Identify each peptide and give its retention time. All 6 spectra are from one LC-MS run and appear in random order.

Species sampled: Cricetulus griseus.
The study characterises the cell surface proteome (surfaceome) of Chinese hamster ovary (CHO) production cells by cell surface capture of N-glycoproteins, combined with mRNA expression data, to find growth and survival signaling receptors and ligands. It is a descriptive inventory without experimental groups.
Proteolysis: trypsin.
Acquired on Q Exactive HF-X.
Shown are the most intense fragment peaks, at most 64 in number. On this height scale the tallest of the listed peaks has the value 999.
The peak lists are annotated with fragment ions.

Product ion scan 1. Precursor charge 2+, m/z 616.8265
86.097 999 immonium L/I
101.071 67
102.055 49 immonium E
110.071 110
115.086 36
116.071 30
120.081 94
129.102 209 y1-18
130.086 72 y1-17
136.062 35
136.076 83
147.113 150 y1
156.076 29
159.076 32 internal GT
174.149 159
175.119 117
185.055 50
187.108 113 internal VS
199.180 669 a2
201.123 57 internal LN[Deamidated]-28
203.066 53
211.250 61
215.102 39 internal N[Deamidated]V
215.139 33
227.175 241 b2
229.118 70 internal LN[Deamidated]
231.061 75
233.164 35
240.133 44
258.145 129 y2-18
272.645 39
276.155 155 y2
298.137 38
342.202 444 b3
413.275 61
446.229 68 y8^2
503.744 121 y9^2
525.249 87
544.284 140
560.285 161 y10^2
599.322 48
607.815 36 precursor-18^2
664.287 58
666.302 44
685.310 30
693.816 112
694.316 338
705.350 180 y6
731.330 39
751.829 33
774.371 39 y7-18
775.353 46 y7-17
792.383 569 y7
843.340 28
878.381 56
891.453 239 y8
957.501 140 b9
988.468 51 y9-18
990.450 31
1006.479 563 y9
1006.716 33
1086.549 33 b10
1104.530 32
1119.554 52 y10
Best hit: LLN[Deamidated]VSGTRDEK, very strong, 99%
Elution time: 33.9 minutes

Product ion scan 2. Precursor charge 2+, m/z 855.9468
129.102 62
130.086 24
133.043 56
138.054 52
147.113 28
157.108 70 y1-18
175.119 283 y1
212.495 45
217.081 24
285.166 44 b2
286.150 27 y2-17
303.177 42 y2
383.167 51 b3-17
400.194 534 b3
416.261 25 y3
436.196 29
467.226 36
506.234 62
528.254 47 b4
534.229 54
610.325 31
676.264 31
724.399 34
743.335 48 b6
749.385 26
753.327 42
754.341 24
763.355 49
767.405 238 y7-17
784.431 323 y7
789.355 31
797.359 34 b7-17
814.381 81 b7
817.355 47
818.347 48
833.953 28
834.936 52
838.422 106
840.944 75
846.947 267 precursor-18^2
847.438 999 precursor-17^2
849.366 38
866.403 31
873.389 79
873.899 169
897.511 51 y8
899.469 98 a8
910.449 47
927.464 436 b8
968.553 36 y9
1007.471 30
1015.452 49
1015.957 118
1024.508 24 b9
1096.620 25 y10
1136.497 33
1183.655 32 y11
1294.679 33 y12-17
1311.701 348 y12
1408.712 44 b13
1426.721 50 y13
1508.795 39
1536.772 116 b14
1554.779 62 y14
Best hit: RQN[Deamidated]QSQALPPSSLQR, very strong, 99%
Elution time: 35.7 minutes

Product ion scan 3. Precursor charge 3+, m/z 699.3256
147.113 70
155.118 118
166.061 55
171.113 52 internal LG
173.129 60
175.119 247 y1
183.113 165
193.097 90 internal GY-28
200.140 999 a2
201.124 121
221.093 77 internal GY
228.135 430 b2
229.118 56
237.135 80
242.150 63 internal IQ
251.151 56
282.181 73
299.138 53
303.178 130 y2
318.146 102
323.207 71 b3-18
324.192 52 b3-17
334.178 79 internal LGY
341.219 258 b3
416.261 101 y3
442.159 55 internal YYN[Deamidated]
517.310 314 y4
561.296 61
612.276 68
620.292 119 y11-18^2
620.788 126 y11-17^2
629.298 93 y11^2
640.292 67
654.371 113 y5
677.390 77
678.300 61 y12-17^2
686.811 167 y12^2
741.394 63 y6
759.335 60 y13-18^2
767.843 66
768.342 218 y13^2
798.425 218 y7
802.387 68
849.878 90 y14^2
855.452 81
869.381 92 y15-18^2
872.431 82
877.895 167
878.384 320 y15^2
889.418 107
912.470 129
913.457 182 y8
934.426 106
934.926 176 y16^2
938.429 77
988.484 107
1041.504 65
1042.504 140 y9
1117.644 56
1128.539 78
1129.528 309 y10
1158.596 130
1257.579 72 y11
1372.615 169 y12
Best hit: NLLGYYN[Deamidated]QSEDGSHTIQR, very strong, 99%
Elution time: 57.8 minutes

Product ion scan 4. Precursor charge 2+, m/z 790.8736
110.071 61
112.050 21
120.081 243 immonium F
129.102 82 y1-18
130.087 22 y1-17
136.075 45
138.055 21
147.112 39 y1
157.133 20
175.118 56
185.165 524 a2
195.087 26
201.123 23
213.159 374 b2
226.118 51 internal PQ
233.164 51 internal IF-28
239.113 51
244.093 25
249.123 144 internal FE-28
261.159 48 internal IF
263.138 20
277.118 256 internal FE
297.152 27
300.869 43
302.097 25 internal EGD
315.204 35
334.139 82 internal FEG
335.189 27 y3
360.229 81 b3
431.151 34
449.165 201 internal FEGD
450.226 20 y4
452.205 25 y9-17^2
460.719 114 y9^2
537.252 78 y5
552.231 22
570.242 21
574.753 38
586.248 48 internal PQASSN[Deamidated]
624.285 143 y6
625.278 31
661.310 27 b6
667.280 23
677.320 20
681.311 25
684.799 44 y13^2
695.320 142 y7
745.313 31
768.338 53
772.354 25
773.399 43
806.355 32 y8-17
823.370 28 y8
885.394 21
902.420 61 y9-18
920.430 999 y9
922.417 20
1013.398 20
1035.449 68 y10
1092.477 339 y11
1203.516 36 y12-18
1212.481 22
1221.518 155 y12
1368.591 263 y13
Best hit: VIFEGDPQASSN[Deamidated]STK, very strong, 98%
Elution time: 39.6 minutes

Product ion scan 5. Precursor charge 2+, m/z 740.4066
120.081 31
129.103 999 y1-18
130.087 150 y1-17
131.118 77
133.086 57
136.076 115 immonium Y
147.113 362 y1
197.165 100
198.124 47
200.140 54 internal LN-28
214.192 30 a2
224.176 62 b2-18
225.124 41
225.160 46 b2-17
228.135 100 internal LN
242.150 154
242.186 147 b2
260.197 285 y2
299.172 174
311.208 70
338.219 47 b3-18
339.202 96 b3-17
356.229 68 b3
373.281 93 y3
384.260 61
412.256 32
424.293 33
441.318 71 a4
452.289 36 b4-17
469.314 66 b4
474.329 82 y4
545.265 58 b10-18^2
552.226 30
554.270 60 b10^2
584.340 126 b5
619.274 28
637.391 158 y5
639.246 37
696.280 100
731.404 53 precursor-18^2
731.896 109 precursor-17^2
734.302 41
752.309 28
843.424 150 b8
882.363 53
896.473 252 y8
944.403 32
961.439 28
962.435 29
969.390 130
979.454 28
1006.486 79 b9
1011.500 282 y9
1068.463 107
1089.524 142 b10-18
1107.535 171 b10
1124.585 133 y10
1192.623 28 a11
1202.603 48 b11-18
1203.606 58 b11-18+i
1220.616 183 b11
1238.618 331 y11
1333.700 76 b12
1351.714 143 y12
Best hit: KLNLDGSN[Deamidated]YTLLK, very strong, 98%
Elution time: 64.3 minutes

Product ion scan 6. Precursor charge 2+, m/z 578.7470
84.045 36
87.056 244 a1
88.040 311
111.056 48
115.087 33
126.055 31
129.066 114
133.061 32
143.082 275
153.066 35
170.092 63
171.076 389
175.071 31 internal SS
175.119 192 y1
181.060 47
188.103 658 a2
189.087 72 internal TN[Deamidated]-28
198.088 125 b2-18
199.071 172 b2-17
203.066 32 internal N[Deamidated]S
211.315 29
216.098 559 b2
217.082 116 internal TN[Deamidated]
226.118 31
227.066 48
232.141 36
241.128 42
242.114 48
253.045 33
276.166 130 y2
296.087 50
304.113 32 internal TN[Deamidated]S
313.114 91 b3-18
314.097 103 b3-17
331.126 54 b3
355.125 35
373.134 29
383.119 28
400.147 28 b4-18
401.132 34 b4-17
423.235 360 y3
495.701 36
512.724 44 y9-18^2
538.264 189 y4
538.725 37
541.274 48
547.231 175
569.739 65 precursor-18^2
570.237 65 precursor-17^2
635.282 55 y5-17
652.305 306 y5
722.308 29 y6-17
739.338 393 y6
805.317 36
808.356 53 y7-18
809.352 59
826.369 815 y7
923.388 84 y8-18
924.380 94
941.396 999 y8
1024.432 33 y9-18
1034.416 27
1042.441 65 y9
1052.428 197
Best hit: NTN[Deamidated]SSNN[Deamidated]FTR, very strong, 99%
Elution time: 26.9 minutes